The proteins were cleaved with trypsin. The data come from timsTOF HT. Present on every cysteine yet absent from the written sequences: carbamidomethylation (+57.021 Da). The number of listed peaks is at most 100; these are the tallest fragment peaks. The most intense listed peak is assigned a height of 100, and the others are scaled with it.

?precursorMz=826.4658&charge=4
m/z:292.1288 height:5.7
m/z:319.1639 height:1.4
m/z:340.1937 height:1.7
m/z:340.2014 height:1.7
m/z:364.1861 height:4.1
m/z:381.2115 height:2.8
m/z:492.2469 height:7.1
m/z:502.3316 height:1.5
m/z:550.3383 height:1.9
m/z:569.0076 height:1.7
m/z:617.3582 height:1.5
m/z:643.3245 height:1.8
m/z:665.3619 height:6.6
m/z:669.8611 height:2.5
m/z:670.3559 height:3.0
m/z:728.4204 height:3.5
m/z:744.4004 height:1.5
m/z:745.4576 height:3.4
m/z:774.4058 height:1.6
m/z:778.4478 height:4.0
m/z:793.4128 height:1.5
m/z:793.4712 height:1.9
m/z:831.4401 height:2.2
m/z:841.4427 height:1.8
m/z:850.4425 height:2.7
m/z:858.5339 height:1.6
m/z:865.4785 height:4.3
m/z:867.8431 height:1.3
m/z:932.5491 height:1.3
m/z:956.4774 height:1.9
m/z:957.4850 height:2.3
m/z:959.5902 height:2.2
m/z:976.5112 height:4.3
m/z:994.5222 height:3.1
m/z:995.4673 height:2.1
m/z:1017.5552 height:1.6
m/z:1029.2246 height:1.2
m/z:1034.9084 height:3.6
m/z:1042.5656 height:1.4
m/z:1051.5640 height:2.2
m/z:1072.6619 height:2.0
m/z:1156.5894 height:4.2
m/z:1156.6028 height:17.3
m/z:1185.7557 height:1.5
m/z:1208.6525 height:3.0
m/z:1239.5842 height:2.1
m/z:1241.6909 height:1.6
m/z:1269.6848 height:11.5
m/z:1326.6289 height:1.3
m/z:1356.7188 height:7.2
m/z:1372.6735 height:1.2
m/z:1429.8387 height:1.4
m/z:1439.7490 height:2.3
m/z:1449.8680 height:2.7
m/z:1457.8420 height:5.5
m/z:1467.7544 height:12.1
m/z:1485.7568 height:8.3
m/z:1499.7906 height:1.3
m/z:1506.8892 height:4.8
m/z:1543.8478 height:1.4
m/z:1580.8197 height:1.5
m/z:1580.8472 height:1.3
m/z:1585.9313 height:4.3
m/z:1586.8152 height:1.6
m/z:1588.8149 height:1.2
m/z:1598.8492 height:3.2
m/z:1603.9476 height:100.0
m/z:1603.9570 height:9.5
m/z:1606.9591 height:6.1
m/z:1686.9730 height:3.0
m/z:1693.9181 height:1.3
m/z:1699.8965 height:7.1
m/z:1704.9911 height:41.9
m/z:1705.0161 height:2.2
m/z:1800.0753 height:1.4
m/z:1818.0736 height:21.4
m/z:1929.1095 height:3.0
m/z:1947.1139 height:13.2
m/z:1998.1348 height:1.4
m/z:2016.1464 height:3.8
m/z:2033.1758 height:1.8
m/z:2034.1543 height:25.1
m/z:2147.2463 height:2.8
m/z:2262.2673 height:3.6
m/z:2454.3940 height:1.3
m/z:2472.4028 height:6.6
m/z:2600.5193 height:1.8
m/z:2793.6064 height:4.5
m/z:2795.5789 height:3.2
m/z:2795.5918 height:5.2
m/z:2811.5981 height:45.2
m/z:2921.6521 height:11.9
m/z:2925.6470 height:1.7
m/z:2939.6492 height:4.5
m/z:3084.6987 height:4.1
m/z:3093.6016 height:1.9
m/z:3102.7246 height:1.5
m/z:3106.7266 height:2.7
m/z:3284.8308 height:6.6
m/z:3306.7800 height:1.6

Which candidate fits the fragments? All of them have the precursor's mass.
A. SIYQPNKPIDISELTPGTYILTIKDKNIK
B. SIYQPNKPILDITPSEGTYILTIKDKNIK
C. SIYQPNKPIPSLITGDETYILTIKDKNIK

A

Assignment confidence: 0.99
Identified fragments: {"internal YQ": 292.1288, "internal PNK": 340.2014, "b3": 364.1861, "b4": 492.2469, "y4": 502.3316, "internal PNKPI": 550.3383, "y15+++": 569.0076, "y5": 617.3582, "internal PNKPID": 665.3619, "b12-H2O++": 669.8611, "b12-NH3++": 670.3559, "y6-NH3": 728.4204, "y6": 745.4576, "y14-H2O++": 793.4712, "b7": 831.4401, "b15-H2O++": 841.4427, "b15++": 850.4425, "y7": 858.5339, "y8": 959.5902, "y27+++": 1034.9084, "y9": 1072.6619, "b10": 1156.6028, "y10": 1185.7557, "a11": 1241.6909, "b11": 1269.6848, "b12": 1356.7188, "y12": 1449.8680, "b13-H2O": 1467.7544, "b13": 1485.7568, "y13": 1506.8892, "b14-H2O": 1580.8197, "y14-H2O": 1585.9313, "b14": 1598.8492, "y14": 1603.9476, "y15-H2O": 1686.9730, "b15": 1699.8965, "y15": 1704.9911, "y16-H2O": 1800.0753, "y16": 1818.0736, "y17-H2O": 1929.1095, "y17": 1947.1139, "y18-H2O": 2016.1464, "y18": 2034.1543, "y19": 2147.2463, "y20": 2262.2673, "y22-H2O": 2454.3940, "y22": 2472.4028, "y23": 2600.5193, "y25-H2O": 2793.6064, "y25": 2811.5981, "y26-H2O": 2921.6521, "y26": 2939.6492, "y27-H2O": 3084.6987, "y27": 3102.7246}